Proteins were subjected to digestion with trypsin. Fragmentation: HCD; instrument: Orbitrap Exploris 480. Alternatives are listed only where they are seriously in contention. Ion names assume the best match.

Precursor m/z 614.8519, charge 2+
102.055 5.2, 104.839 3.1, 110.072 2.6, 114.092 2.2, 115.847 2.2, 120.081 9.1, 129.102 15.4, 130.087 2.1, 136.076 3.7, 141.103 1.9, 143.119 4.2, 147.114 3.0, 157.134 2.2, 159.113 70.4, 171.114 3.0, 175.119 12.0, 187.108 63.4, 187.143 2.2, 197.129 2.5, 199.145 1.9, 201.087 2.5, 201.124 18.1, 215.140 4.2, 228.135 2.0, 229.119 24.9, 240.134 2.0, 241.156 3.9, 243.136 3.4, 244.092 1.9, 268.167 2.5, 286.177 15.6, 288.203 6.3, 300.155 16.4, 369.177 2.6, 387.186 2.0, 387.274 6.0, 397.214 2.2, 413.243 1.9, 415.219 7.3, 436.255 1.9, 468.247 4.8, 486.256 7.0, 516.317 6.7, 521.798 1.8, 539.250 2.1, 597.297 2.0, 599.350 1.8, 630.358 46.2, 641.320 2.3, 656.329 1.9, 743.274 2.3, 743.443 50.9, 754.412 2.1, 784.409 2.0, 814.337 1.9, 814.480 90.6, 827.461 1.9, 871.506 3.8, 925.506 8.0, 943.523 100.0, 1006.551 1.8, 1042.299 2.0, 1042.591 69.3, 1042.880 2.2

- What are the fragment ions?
  175.119 [y1], 288.203 [y2], 387.274 [y3], 516.317 [y4], 630.358 [y5], 743.443 [y6], 814.480 [y7], 943.523 [y8], 1042.591 [y9], 521.798 [y9^2], 187.108 [b2], 286.177 [b3], 415.219 [b4], 486.256 [b5], 925.506 [y8-18], 268.167 [b3-18], 468.247 [b5-18], 159.113 [a2], 199.145 [internal VV], 201.087 [internal EA], 201.124 [internal VE-28], 228.135 [internal IN], 229.119 [internal VE], 244.092 [internal NE], 300.155 [internal VEA], 413.243 [internal VEAI], 102.055 [E immonium]

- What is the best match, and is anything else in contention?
  * SVVEAINEVIR | firm

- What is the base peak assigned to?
  m/z 943.523 represents y8, namely the last 8 residues (EAINEVIR), charge 1+.

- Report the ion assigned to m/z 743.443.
  The peak at m/z 743.443 is the ion y6, which here means the last 6 residues (INEVIR), charge 1+.

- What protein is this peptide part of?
  Type II secretion system protein GspF domain-containing protein (MMP0038, Q6M179, Methanococcus maripaludis), residues 105 to 115.

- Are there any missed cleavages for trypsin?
  No site was missed.